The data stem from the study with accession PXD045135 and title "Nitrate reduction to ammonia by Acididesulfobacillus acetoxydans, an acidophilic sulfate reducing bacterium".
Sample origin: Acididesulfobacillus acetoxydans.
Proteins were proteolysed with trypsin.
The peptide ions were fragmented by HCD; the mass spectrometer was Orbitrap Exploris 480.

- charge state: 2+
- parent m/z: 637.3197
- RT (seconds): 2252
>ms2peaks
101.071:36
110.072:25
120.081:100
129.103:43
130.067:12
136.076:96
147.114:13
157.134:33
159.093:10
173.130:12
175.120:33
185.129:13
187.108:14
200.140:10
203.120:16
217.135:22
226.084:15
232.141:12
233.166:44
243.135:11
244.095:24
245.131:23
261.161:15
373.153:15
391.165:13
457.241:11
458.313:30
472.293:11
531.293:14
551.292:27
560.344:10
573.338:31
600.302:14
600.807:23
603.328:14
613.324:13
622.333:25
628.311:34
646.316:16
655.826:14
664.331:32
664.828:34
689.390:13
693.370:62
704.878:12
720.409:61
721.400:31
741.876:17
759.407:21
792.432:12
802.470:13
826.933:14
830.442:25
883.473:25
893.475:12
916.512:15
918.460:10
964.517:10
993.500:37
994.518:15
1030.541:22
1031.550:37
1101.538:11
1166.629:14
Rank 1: QDFYFDLIGR [confident]
Molecular formula: C60H84N14O17
Calculated mass: 1272.6139 Da
Error: +8.6 ppm
Matched intensity: 36%
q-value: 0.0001
Taxon: Acididesulfobacillus acetoxydans
Explained peaks: 120.081: imm F, 136.076: imm Y, 720.409: y6, 101.071: a1, 628.311: parent-H2O^2+, 175.120: y1, 573.338: y5, 458.313: y4, 883.473: y7, 244.095: b2, 1030.541: y8, 226.084: b2-H2O, 373.153: b3-H2O, 391.165: b3, 232.141: y2
Further peaks fit a co-eluting peptide: HRTAFAGATTGQQLLYALDEQVR, charge 4, m/z 637.34; its peaks: 531.293: y4, 613.324: b5, 646.316: y5, 759.407: y6, 830.442: y7, 993.500: y8